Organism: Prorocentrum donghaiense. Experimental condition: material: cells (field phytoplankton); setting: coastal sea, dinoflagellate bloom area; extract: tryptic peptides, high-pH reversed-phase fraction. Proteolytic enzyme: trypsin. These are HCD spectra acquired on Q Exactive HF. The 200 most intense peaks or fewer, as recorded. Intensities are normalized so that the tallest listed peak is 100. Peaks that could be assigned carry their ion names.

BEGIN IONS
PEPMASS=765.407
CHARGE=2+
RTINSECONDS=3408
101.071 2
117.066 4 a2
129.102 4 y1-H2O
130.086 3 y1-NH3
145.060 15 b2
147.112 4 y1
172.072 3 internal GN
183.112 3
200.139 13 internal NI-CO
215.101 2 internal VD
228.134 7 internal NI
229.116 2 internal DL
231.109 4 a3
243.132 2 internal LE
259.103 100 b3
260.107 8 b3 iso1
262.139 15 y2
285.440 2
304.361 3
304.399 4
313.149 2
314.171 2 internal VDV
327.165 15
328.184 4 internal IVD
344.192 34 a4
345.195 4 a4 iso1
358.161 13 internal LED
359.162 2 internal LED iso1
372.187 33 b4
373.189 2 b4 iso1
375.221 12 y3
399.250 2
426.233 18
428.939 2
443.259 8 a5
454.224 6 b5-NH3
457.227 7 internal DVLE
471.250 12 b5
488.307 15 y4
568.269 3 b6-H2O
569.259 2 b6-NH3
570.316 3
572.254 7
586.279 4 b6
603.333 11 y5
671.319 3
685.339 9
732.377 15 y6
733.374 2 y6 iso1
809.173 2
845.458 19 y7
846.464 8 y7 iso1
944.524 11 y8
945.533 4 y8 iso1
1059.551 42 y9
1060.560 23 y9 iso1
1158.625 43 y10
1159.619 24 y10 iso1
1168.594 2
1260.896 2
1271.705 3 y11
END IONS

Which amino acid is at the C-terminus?
The residue is lysine (K).

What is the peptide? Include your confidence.
SGNIVDVLEDLLDK (0.99)

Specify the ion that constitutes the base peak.
The peak at m/z 259.103 is the ion b3, which here means the first 3 residues (SGN), charge 1+.